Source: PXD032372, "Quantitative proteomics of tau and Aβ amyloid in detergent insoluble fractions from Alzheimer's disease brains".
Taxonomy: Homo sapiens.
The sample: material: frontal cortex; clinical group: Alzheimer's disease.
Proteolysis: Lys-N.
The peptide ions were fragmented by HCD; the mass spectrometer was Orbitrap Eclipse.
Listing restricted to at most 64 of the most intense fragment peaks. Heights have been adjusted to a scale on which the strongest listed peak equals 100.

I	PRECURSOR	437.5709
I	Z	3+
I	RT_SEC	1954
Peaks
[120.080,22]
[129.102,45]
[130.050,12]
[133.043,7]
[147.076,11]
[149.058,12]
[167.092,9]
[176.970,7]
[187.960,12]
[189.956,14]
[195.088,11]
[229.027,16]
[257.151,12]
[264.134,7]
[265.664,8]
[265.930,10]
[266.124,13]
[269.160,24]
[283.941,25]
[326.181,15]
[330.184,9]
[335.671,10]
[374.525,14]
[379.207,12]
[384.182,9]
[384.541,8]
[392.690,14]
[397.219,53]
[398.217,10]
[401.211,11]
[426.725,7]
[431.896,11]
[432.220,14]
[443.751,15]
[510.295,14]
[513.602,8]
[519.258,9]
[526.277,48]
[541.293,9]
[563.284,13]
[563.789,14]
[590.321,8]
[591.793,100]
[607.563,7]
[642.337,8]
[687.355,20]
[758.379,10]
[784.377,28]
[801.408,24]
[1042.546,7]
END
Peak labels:
269.160,y2
326.181,y3
397.219,y4
510.295,y5
687.355,b5
801.408,b6
401.211,b6^2
1042.546,b9
379.207,y4-H2O
541.293,b4-NH3
335.671,b5-NH3^2
784.377,b6-NH3
392.690,b6-NH3^2
431.896,parent-NH3^3
266.124,int(AGH)
133.043,C(cam) immonium
Proposed sequence: KRLC[Carbamidomethyl]ENIAGHL
Match probability: 99%
Mods: carbamidomethylation on C4
Theoretical neutral mass: 1309.6925 Da
Intensity explained: 33%
Cleavages seen: 5 of 10
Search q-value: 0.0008
Measured neutral mass: 1309.691 Da
Order not shown by the fragments: K1-E5, H10-L11